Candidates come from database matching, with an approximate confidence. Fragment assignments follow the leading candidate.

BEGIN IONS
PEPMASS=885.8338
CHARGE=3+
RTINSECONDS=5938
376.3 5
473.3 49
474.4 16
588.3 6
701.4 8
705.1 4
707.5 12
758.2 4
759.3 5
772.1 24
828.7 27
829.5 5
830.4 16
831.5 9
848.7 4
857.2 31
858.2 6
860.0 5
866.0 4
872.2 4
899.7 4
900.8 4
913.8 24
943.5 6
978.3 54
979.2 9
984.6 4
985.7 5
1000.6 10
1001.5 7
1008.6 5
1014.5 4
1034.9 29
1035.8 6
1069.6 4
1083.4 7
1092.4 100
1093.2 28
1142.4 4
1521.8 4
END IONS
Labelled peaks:
y1: 376.3
y2: 473.3
y3: 588.3
y4: 701.4
y5: 830.4
y6: 943.5
y7: 1000.6
b4: 759.3
b10++: 707.5
b11++: 772.1
b12++: 828.7
b13++: 857.2
b14++: 913.8
b15++: 978.3
b16++: 1034.9
b17++: 1092.4
b6-NH3: 984.6
y2 M+1: 474.4
y5 M+1: 831.5
Shortlist: {"(tmt)-RPFT(fo)QNLGLEELGIELDPK(tmt)": "80%"}
Observed mass: 2654.480 Da

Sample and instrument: Organism of origin: Mus musculus. The proteins were cleaved with trypsin. Data were collected with CID fragmentation on LTQ Orbitrap Velos. Fragment m/z values are accurate only to about 0.5.